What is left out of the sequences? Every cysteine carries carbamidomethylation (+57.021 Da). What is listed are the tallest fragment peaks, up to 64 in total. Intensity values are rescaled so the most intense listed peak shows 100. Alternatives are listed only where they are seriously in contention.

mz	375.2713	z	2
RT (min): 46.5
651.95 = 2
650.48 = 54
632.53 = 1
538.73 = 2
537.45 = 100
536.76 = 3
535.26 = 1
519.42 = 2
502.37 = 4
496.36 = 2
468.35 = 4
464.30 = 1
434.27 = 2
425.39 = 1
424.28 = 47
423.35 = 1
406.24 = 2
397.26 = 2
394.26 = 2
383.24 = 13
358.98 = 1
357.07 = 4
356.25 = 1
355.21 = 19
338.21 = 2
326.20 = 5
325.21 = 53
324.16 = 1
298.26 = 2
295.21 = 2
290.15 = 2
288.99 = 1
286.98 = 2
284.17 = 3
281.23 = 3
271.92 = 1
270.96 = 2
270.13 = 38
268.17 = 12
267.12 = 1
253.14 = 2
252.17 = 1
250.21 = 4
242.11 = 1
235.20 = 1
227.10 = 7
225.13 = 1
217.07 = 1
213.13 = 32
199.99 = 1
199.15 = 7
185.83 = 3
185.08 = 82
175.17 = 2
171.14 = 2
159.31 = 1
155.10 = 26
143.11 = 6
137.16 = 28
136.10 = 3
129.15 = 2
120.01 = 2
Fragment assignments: y1 +K[+8.0142] = 155.10, y2 +L = 268.17, y3 +G = 325.21, y4 +V = 424.28, y5 +L = 537.45, y6 +L = 650.48, b2 +VL = 213.13, y1-H2O = 137.16, y2-H2O = 250.21, a2 = 185.08, a4 = 397.26
Leading candidate: VLLVGLK[+8.0142]
Match probability: 0.99
Modifications: a heavy SILAC label on K7; Monoisotopic mass: 748.5302 Da; Precursor error: -2.9 ppm; Share of listed intensity explained: 71%; Bond coverage: 6 of 6; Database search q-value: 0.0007; Protein match: SUMO-activating enzyme subunit 1 (SAE1, Q9UBE0); Location: 39-45; Protein's organism: Homo sapiens; Neutral mass: 748.528 Da; Order not shown by the fragments: none

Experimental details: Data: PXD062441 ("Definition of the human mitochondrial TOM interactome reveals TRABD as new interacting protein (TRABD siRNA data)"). The sample originates from Homo sapiens. Recorded for this sample: strain: HEK293 Flp-In T-REx; material: whole cell lysate; medium: SILAC DMEM high glucose with 10% dialyzed FBS; time: 72 h after siRNA transfection; silac mix: TRABD siRNA versus non-targeting siRNA. Digestion protease: trypsin. For these measurements the instrument was Orbitrap Ascend and fragmentation was done by HCD. Fragment m/z values are accurate only to about 0.5.